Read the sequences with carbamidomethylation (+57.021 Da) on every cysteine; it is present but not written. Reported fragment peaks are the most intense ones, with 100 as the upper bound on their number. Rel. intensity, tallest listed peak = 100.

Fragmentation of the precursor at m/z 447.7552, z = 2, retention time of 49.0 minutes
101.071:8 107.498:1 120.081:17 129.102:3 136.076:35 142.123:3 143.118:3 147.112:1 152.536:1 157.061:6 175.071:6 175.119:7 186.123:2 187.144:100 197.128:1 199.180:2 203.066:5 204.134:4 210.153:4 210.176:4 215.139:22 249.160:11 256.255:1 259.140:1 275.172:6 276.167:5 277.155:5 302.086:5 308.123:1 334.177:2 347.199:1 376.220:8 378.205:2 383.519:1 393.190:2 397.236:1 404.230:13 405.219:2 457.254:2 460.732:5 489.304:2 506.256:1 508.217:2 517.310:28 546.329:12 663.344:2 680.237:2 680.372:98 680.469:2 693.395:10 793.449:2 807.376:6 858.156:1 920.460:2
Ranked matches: {"TLYLQTR": "almost certain, 99%"}
Modifications: none
Formula: C40H67N11O12
Calculated mass: 893.4971 Da
Mass error: -1.4 ppm
Share of listed intensity explained: 71%
Bond coverage: 6 of 6
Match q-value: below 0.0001
Protein: BAX inhibitor (BI)-1/YccA family protein (BSQ49_07930, A0A3Q8CXU4)
Location: 188-194
Residues whose order the peaks leave open: none
Labelled peaks: a2 (187.144) | y5 (680.372) | imm(Y) (136.076) | y4 (517.310) | b2 (215.139) | y3 (404.230) | int(LY-CO) (249.160) | imm(Q) (101.071) | y1 (175.119) | int(LY) (277.155) | y2 (276.167) | y6 (793.449) | y5-NH3 (663.344) | b3 (378.205) | y2-NH3 (259.140) | b2-H2O (197.128) | y6^2 (397.236)
Likely also present: SGYLLGNKDSMR (3+, m/z 447.56): b3 (308.123) | y3 (393.190) | y4 (508.217) | y7 (807.376) | y8 (920.460)

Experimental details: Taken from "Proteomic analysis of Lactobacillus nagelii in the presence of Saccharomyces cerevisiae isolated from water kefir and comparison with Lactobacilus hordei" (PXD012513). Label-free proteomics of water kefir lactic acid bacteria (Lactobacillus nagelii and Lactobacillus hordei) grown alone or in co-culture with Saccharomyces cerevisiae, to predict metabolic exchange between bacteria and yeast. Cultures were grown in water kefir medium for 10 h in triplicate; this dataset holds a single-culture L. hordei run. Recorded for this sample: organism: Liquorilactobacillus hordei; strain: TMW 1.1822; material: whole culture cells; treatment: none (single culture); time: 10 hour; medium: water kefir medium. Protein cleavage by trypsin. Peptides were fragmented with HCD and the spectra were recorded on Q Exactive HF.